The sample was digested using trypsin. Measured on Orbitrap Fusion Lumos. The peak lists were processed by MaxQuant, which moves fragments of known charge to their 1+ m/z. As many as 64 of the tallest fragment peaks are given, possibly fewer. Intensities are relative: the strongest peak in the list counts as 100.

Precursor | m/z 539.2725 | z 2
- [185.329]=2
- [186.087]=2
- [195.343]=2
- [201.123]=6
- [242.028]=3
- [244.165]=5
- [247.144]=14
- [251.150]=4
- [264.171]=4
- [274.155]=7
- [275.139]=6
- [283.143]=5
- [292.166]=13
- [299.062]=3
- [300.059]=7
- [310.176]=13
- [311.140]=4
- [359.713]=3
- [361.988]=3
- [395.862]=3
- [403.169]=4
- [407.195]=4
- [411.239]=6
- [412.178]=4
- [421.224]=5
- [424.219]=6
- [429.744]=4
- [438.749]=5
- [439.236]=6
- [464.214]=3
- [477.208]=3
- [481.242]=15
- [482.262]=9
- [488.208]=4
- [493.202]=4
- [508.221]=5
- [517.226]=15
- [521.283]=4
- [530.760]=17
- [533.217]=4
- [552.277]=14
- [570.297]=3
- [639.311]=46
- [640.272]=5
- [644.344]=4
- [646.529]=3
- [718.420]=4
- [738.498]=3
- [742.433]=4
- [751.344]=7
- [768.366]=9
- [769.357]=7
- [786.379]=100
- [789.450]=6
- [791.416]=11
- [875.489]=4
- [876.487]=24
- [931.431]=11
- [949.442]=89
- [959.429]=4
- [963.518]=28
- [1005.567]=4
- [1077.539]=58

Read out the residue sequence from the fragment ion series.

Since the precursor at m/z 539.2725 has charge 2+, its neutral mass is 1076.530 Da.

y ions read from the C-terminal end; the starting point is water plus a proton (19.018):
y2 310.176: +291.158 = maybe K + Y; order not shown
y3 424.219: +114.043 = N
y4 481.242: +57.023 = G
y5 552.277: +71.035 = A
y6 639.311: +87.034 = S
y7 786.379: +147.068 = F
y8 949.442: +163.063 = Y
MH+ minus the last y ion: 128.10 = K

From a start of one proton (1.007), the b ions read from the N-terminal end:
b2 292.166: +291.159 = maybe K + Y; order not shown
b3 439.236: +147.070 = F
b? 768.366: +329.130 = a gap, not read here
b? 931.431: +163.065 = Y
From the end of the b ladder to the whole peptide (MH+, less water): 128.10 = K

KYFSAGNYK is the matched peptide, and its calculated mass is 1076.529 Da.

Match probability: 99%
Assignments: 786.379 = y7, 949.442 = y8, 1077.539 = p, 639.311 = y6, 530.760 = p-NH3²⁺, 481.242 = y4, 552.277 = y5, 310.176 = y2, 292.166 = b2, 931.431 = b8, 768.366 = b7, 751.344 = b7-NH3, 769.357 = y7-NH3, 274.155 = b2-H2O, 275.139 = b2-NH3, 424.219 = y3, 439.236 = b3, 411.239 = a3, 421.224 = b3-H2O, 283.143 = YF-CO internal, 264.171 = a2, 311.140 = YF internal, 407.195 = y3-NH3, 464.214 = y4-NH3